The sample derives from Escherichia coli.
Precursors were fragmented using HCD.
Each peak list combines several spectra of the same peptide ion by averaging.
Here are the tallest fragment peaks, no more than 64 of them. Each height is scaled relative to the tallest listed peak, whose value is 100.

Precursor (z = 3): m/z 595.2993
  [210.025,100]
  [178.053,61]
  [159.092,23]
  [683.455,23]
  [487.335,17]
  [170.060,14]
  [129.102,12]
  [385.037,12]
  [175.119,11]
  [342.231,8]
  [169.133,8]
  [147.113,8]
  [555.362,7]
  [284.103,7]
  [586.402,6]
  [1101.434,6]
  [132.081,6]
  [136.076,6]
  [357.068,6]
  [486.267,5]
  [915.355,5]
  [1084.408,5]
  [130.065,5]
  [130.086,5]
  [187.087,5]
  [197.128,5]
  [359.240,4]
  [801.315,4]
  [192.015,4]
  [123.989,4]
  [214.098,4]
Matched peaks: 159.09: imm(W), 683.46: y6, 487.34: y4, 129.10: y1-H2O, 342.23: y6²⁺, 147.11: y1, 284.10: b2-NH3, 586.40: y5, 1101.43: b9, 1084.41: b9-NH3, 130.09: y1-NH3
Candidate: WNNNRN(deam)GEDPVAIRK
Chance of being right: 70%
Alternatives: WNNN(deam)RNGEDPVAIRK (10%); WNN(deam)NRNGEDPVAIRK (5%)
Taxon: Escherichia coli